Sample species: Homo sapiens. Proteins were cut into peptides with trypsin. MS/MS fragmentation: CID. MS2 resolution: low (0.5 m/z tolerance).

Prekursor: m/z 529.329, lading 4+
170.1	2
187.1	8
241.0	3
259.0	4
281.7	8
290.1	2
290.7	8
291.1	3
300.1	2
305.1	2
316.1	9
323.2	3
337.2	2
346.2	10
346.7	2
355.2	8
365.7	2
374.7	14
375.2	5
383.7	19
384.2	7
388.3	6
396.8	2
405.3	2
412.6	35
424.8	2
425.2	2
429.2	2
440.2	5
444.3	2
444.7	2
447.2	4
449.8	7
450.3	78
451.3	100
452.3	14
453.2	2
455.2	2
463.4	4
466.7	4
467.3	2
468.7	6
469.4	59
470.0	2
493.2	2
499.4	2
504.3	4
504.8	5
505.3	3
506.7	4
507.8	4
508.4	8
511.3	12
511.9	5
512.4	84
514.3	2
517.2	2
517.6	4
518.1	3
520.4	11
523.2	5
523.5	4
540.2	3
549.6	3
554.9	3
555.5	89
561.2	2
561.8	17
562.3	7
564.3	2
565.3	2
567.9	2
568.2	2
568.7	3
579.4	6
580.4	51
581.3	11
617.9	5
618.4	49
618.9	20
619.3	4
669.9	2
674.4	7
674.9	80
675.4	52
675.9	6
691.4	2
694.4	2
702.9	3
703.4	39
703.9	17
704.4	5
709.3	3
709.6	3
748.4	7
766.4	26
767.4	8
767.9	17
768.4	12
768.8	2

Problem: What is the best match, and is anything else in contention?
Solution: (tmtpro)-K(tmtpro)ATVNLLGEEK(tmtpro) 99%

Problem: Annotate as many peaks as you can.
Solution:
451.3: y1
580.4: y2
290.7: y2²⁺
709.3: y3
766.4: y4
383.7: y4²⁺
561.8: b5²⁺
618.4: b6²⁺
674.9: b7²⁺
703.4: b8²⁺
767.9: b9²⁺
452.3: y1 iso1
581.3: y2 iso1
767.4: y4 iso1

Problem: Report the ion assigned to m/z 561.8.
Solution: m/z 561.8: b5²⁺, the first 5 residues (KATVN), charge 2+.

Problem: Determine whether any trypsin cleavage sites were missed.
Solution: The sequence shows 1: after K1.